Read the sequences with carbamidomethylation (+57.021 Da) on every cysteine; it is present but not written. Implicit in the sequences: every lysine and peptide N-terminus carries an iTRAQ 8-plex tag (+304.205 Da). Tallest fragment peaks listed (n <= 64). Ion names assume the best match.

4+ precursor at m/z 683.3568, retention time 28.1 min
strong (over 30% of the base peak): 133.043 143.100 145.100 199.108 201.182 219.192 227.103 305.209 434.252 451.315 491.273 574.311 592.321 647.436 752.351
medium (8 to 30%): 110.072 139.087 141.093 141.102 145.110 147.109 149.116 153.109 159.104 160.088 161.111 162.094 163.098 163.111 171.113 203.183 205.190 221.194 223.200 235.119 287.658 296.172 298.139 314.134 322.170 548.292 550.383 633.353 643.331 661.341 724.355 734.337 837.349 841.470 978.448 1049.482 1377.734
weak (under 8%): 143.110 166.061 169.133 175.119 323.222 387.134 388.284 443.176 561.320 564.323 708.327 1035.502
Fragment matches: y1+ +K (451.315); y2+ +V (550.383); y3+ +P (647.436); y9++ (841.470); y9+++ (561.320); b1+ +E (434.252); b2+ +G (491.273); b3+ +T (592.321); b4+ +C (752.351); b6+ +PE (978.448); b7+ +A (1049.482); b3-H2O+ (574.311); b4-H2O+ (734.337); a3+ (564.323); a4+ (724.355); int PEA (298.139); int PTD (314.134); int CPE (387.134); int PTDE (443.176); int PTDECK (1035.502); imm. C(cam) (133.043); cleaved tag (305.209)
First choice: EGTCPEAPTDECKPVK (prob. 0.99)
Formula: C95[13C]21H192N29[15N]3O38S2; Calculated monoisotopic mass: 2729.4132 Da; Precursor mass error: -5.5 ppm; Share of listed intensity explained: 42%; Backbone bonds with an ion: 9 of 15; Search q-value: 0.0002; Measured neutral mass: 2729.398 Da; Order not fixed by the main ion series: P5-E6, P8-K13

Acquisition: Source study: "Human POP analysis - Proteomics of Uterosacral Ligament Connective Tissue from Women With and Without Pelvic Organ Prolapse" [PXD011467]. The sample was taken from Homo sapiens. Experimental condition: material: uterosacral ligament connective tissue. Digested with trypsin. The measurements were made on Q Exactive.